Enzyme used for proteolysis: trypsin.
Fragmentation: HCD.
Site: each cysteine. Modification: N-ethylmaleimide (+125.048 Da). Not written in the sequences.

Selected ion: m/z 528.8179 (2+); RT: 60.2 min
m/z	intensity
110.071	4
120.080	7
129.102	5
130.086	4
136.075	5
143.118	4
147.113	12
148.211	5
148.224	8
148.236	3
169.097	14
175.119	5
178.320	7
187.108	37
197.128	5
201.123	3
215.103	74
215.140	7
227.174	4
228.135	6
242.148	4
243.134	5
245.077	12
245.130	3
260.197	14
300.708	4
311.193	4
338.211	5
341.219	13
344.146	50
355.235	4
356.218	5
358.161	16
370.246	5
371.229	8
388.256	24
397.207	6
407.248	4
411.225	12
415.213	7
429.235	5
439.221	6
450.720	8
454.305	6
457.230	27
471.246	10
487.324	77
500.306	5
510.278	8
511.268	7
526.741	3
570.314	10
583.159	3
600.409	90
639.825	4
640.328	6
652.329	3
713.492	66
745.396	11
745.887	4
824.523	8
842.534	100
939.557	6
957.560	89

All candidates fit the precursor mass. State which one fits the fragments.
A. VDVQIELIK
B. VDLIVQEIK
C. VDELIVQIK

Best fit: C

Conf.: 99%
Peaks accounted for: {"129.102": "y1-H2O", "130.086": "y1-NH3", "147.113": "y1", "187.108": "a2", "215.103": "b2", "215.140": "EL-CO internal", "227.174": "LI internal", "228.135": "VQ internal", "242.148": "QI internal", "243.134": "EL internal", "245.077": "DE internal", "260.197": "y2", "300.708": "y5^2+", "341.219": "IVQ internal", "344.146": "b3", "356.218": "ELI internal", "358.161": "DEL internal", "370.246": "y3-H2O", "371.229": "y3-NH3", "388.256": "y3", "429.235": "a4", "439.221": "b4-H2O", "454.305": "LIVQ internal", "457.230": "b4", "471.246": "DELI internal", "487.324": "y4", "570.314": "b5", "600.409": "y5", "713.492": "y6", "824.523": "y7-H2O", "842.534": "y7", "939.557": "y8-H2O", "957.560": "y8"}